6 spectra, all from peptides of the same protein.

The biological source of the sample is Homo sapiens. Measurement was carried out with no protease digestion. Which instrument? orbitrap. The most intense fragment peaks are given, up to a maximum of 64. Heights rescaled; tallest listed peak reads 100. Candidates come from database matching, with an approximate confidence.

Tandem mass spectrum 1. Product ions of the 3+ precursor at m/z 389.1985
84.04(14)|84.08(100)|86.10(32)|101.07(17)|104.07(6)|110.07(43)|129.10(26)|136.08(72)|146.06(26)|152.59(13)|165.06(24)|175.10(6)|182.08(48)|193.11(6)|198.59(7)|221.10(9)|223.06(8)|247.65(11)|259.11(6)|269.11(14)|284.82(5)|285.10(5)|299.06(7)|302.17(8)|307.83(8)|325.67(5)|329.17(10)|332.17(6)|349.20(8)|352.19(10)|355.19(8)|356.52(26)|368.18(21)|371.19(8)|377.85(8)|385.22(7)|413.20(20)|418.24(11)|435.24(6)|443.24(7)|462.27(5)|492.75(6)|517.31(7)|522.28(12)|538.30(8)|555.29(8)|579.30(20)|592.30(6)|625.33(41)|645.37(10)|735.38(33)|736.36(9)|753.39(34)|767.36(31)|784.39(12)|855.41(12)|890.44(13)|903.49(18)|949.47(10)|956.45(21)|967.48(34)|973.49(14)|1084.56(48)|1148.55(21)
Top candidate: KM[+15.9949]HQSRISY (prob. 99%)
Interpreted peaks: 182.08 is y1, 269.11 is y2, 538.30 is y4, 625.33 is y5, 753.39 is y6, 890.44 is y7, 413.20 is b3, 784.39 is b6, 492.75 is b8^2, 735.38 is y6-18, 736.36 is y6-17, 973.49 is y8-64, 259.11 is b2-17, 349.20 is b3-64, 198.59 is b3-17^2, 767.36 is b6-17, 967.48 is b8-17, 285.10 is int M[+15.9949]H, 84.04 is immonium Q-17, 84.08 is immonium K-17, 86.10 is immonium L/I, 101.07 is immonium Q, 110.07 is immonium H, 136.08 is immonium Y

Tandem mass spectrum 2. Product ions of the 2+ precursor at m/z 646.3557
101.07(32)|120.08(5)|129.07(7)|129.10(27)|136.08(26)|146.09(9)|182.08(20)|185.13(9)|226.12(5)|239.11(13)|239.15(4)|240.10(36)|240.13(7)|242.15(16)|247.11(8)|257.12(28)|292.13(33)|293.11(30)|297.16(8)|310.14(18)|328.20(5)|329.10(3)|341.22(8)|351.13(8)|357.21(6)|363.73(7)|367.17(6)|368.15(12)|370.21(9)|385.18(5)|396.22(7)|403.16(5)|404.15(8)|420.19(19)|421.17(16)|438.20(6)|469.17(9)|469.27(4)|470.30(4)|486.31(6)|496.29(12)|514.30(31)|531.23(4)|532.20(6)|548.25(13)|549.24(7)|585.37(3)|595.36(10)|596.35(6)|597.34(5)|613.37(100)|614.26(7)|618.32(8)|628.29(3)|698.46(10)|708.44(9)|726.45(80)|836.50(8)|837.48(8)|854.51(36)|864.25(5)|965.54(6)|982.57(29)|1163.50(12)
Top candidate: KQASVVIQQQY (prob. 99%)
Interpreted peaks: 182.08 is y1, 310.14 is y2, 438.20 is y3, 328.20 is b3, 514.30 is b5, 613.37 is b6, 726.45 is b7, 363.73 is b7^2, 854.51 is b8, 982.57 is b9, 292.13 is y2-18, 293.11 is y2-17, 420.19 is y3-18, 421.17 is y3-17, 548.25 is y4-18, 239.15 is b2-18, 240.13 is b2-17, 496.29 is b5-18, 595.36 is b6-18, 596.35 is b6-17, 708.44 is b7-18, 836.50 is b8-18, 837.48 is b8-17, 965.54 is b9-17, 486.31 is a5, 585.37 is a6, 698.46 is a7, 242.15 is int IQ, 257.12 is int QQ, 341.22 is int VIQ, 357.21 is int ASVV, 370.21 is int IQQ, 385.18 is int QQQ, 101.07 is immonium Q, 136.08 is immonium Y

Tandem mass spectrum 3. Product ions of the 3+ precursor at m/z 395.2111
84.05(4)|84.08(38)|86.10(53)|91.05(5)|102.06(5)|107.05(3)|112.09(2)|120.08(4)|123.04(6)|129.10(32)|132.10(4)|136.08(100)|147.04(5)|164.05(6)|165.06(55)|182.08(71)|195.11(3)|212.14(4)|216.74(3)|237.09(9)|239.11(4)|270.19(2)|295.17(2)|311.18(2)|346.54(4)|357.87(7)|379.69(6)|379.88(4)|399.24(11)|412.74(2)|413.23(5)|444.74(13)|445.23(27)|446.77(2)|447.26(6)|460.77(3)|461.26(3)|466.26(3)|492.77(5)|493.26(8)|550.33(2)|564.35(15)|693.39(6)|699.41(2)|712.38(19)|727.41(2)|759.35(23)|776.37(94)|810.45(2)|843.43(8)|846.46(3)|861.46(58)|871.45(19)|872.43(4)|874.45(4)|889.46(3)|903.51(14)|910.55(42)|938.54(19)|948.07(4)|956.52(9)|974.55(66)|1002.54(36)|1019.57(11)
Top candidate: KM[+15.9949]NTERILY (prob. 99%)
Interpreted peaks: 182.08 is y1, 295.17 is y2, 564.35 is y4, 693.39 is y5, 776.37 is b6, 889.46 is b7, 445.23 is b7^2, 1002.54 is b8, 212.14 is b2-64, 712.38 is b6-64, 759.35 is b6-17, 379.69 is b6-18^2, 871.45 is b7-18, 872.43 is b7-17, 938.54 is b8-64, 492.77 is b8-18^2, 493.26 is b8-17^2, 861.46 is a7, 974.55 is a8, 270.19 is int RI, 399.24 is int ERI, 84.05 is immonium E-18, 84.08 is immonium K-17, 86.10 is immonium L/I, 102.06 is immonium E, 112.09 is immonium R-17, 136.08 is immonium Y

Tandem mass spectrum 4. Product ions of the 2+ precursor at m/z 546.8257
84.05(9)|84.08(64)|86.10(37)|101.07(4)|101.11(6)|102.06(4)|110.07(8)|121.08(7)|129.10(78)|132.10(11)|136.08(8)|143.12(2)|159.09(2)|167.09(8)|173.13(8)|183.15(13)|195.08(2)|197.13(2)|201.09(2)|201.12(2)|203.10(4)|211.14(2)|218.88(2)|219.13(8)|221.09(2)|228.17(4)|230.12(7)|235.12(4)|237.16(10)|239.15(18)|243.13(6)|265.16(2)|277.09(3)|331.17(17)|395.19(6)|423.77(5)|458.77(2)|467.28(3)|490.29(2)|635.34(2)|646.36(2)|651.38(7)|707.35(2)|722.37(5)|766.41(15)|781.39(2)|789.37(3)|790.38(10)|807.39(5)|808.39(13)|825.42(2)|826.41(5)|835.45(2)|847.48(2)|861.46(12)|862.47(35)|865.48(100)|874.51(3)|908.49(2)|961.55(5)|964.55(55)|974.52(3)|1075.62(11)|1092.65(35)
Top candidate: KVVDRIYSL (prob. 99%)
Interpreted peaks: 132.10 is y1, 219.13 is y2, 651.38 is y5, 766.41 is y6, 865.48 is y7, 964.55 is y8, 228.17 is b2, 874.51 is b7, 961.55 is b8, 201.12 is y2-18, 847.48 is y7-18, 211.14 is b2-17, 101.11 is a1, 1092.65 is parent, 84.08 is immonium K-17, 86.10 is immonium L/I, 136.08 is immonium Y

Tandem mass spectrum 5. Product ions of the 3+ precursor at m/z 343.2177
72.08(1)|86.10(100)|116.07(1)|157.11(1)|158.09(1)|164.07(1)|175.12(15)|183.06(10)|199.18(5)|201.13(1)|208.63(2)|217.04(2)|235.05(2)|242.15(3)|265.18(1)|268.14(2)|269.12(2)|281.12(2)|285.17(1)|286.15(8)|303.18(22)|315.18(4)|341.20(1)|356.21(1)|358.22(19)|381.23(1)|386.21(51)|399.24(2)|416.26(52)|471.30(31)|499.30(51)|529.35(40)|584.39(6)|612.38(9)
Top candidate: RASAIIIQR (prob. 99%)
Interpreted peaks: 175.12 is y1, 303.18 is y2, 416.26 is y3, 208.63 is y3^2, 529.35 is y4, 265.18 is y4^2, 315.18 is b3, 158.09 is b3^2, 386.21 is b4, 499.30 is b5, 612.38 is b6, 157.11 is y1-18, 285.17 is y2-18, 286.15 is y2-17, 399.24 is y3-17, 358.22 is a4, 471.30 is a5, 584.39 is a6, 242.15 is int IQ, 86.10 is immonium L/I

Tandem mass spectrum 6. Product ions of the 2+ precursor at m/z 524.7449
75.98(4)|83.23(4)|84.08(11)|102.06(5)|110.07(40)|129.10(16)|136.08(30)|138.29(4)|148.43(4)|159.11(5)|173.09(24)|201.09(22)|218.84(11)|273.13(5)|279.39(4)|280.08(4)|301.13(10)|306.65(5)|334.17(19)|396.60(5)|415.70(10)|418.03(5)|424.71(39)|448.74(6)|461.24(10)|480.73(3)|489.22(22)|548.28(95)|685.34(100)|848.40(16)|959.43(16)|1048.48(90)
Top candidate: AEYHSQSRA (prob. 99%)
Interpreted peaks: 461.24 is y4, 548.28 is y5, 685.34 is y6, 848.40 is y7, 424.71 is y7^2, 489.22 is y8^2, 201.09 is b2, 959.43 is b8, 334.17 is y6-18^2, 415.70 is y7-18^2, 173.09 is a2, 1048.48 is parent, 273.13 is int YH-28, 301.13 is int YH, 102.06 is immonium E, 110.07 is immonium H, 136.08 is immonium Y

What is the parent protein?
Abnormal spindle-like microcephaly-associated protein (ASPM, Q8IZT6).